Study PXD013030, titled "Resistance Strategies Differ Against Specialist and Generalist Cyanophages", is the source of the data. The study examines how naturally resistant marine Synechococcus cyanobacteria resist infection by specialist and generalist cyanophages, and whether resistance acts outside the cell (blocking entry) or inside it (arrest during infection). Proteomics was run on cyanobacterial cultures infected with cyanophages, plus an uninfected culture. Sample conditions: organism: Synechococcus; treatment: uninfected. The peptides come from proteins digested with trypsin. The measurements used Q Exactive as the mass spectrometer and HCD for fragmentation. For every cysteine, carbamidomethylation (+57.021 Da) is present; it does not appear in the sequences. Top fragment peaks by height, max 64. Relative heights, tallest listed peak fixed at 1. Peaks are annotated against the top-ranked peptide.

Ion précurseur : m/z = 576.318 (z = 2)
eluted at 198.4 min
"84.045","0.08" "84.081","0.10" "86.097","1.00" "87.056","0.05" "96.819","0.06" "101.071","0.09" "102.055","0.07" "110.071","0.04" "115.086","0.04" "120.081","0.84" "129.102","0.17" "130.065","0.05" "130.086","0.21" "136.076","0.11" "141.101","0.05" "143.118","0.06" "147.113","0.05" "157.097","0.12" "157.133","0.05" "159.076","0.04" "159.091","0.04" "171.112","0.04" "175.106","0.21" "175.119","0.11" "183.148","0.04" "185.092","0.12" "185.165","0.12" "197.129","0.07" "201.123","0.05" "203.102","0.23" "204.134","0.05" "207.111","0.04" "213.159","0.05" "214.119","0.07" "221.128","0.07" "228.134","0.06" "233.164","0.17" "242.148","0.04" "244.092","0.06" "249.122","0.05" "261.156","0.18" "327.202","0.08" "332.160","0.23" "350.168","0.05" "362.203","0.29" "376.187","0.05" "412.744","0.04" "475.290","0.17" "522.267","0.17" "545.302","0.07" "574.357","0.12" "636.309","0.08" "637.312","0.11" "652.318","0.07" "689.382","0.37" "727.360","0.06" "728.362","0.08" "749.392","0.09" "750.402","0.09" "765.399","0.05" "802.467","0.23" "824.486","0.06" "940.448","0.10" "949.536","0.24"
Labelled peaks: nothing assigned
Ranked matches: unassigned